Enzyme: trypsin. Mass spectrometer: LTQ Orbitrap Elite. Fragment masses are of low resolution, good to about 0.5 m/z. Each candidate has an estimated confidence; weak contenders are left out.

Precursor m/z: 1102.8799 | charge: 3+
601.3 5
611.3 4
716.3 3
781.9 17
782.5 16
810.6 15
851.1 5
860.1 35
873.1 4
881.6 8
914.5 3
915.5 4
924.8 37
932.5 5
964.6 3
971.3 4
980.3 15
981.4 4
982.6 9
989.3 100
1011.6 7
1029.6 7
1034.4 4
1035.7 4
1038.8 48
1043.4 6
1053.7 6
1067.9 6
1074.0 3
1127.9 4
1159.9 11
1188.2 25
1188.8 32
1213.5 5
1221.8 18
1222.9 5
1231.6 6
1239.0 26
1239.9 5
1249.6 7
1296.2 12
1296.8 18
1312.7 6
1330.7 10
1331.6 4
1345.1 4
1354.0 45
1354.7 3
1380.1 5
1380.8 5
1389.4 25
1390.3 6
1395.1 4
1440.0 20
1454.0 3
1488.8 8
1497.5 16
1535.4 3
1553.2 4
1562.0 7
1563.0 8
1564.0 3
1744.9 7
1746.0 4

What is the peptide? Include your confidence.
ALEDTADDTGELVEERPPFPAATAPLAQPER - confident, 99%

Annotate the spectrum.
b6+	601.3
b7+	716.3
y15++	781.9
y7+	810.6
y16-H2O++	851.1
y16++	860.1
b16++	873.1
y8+	881.6
b9-H2O+	914.5
y17++	924.8
b9+	932.5
y9-H2O+	964.6
y18-H2O++	980.3
y9+	982.6
y18++	989.3
y19-H2O++	1029.6
y19++	1038.8
y10+	1053.7
y21++	1159.9
y22++	1188.2
y12+	1221.8
y12+ 13C	1222.9
b12+	1231.6
y23++	1239.0
y24++	1296.2
b13-H2O+	1312.7
b13+	1330.7
b13+ 13C	1331.6
y25++	1354.0
y26++	1389.4
y27++	1440.0
b28++	1454.0
y28++	1497.5
y29++	1562.0
y15+	1563.0
y15+ 13C	1564.0
b16+	1744.9
b16+ 13C	1746.0